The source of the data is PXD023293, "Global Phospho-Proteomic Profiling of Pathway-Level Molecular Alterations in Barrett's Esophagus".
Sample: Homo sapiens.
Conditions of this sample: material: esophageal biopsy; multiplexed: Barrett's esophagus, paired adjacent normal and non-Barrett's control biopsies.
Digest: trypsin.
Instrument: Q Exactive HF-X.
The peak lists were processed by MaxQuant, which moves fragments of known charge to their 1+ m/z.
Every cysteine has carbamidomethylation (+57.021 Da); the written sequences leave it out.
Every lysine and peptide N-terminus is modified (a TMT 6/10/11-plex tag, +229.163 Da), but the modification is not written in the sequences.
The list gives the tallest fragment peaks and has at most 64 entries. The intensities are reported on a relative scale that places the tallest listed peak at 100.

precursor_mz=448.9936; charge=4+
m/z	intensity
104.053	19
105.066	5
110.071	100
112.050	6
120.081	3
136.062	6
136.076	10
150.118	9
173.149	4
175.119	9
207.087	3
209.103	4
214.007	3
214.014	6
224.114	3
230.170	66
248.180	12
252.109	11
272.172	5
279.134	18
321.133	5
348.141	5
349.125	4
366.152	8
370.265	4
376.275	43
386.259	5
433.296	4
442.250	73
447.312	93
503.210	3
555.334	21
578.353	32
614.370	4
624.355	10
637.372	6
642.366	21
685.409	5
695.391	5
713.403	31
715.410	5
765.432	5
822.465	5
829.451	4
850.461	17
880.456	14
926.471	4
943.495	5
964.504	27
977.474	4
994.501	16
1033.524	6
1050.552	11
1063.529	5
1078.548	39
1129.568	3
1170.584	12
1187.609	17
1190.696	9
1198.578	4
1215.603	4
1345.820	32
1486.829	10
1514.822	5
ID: PDLSAHNNHMAK
Confidence: 0.99
Modifications: only the fixed ones
Error: -0.2 ppm
Intensity explained: 74%
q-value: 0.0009
From protein: Creatine kinase B-type (CKB, P12277)
Residues: 21-32
Species: Homo sapiens
Labelled peaks: Imm-H (110.071), y2 (447.312), b2 (442.250), cleaved tag (230.170), y1 (376.275), b8 (1078.548), y3 (578.353), b5 (713.403), b7 (964.504), b4 (642.366), b3 (555.334), Imm-M (104.053), b6 (850.461), a9 (1187.609), a8 (1050.552), int HN (252.109), b4-H2O (624.355), int HNN (366.152), a5 (685.409), y4 (715.410), y6 (943.495), y7-NH3 (1063.529), a6 (822.465), b5-H2O (695.391), a4 (614.370), y6-NH3 (926.471), b9-NH3 (1198.578), y5 (829.451), b9 (1215.603), int AH (209.103), int HNNH (503.210), int HN-CO (224.114)